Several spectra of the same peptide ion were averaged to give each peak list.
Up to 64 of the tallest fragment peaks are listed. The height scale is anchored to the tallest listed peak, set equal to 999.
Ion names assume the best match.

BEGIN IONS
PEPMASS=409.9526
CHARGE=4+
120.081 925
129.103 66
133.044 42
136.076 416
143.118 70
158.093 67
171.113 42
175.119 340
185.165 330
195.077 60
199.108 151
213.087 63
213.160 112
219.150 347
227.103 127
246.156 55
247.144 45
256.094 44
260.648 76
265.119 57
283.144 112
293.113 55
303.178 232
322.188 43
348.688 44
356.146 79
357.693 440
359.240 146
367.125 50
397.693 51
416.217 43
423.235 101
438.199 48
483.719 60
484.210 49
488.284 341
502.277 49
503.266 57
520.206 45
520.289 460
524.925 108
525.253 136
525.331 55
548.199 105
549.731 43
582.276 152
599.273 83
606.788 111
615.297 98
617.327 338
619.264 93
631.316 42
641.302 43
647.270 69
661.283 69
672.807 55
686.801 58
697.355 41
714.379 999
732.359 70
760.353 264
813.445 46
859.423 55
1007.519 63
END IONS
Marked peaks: 175.12 is y1; 246.16 is y2; 359.24 is y3; 488.28 is y4; 617.33 is y5; 714.38 is y6; 357.69 is y6²⁺; 813.45 is y7; 213.16 is b2; 158.09 is y1-NH3; 697.36 is y6-NH3; 348.69 is y6-H2O²⁺; 760.35 is y13-H2O²⁺; 859.42 is b8-CH4SO; 185.17 is a2; 199.11 is int(PE-CO); 227.10 is int(PE); 265.12 is int(YE-CO); 293.11 is int(YE); 356.15 is int(PEE); 136.08 is Imm-Y
Hits:
1) VLYEM(+15.99)DGVPEELAR (prob. 0.99)
Chemical formula: C71H113N17O25S
Matched intensity: 49%
Organism: Escherichia coli
Order taken from the database: V1-L2, Y3-G7

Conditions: Organism: Escherichia coli. Fragmentation technique: HCD.